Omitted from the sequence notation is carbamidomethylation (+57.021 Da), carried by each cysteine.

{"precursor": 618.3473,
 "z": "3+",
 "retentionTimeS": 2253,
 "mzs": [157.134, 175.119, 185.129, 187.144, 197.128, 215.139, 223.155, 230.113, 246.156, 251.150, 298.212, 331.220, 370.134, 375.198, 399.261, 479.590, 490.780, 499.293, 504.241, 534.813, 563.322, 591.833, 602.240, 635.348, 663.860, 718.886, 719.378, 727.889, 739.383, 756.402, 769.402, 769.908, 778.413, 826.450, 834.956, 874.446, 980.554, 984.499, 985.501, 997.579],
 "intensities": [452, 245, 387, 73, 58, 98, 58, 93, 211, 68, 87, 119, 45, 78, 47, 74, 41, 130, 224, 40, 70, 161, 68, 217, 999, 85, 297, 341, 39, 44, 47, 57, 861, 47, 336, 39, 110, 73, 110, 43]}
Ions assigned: 663.86 y13 2+, 778.41 y15 2+, 157.13 a2, 185.13 b2, 727.89 y14 2+, 834.96 y16 2+, 719.38 y14-NH3 2+, 175.12 y1, 635.35 y12 2+, 591.83 y11 2+, 499.29 y8 2+, 331.22 y2, 980.55 y8-NH3, 215.14 internal IT, 230.11 internal TQ, 298.21 b3, 718.89 y14-H2O 2+, 187.14 internal IT-CO, 563.32 y10 2+, 197.13 internal PV, 769.91 y15-H2O 2+ isotope, 769.40 y15-H2O 2+, 399.26 b4, 826.45 y16-NH3 2+, 997.58 y8, 490.78 y8-NH3 2+, 534.81 y9 2+
Sequence: AIITQGSGGAPVEVIERR (firm)
Elemental formula: C79H137N25O26 | Monoisotopic mass: 1852.0167 Da | Precursor error: +1.8 ppm | Backbone bonds with an ion: 11 of 17 | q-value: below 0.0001 | Organism: Frankia alni | Measured neutral mass: 1852.020 Da | Order not fixed by the main ion series: A1-I2, P11-E16

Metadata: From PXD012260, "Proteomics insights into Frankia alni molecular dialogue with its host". The sample material stems from Frankia alni ACN14a. Sample conditions: strain: ACN14a. Enzyme: trypsin. Instrument | Q Exactive.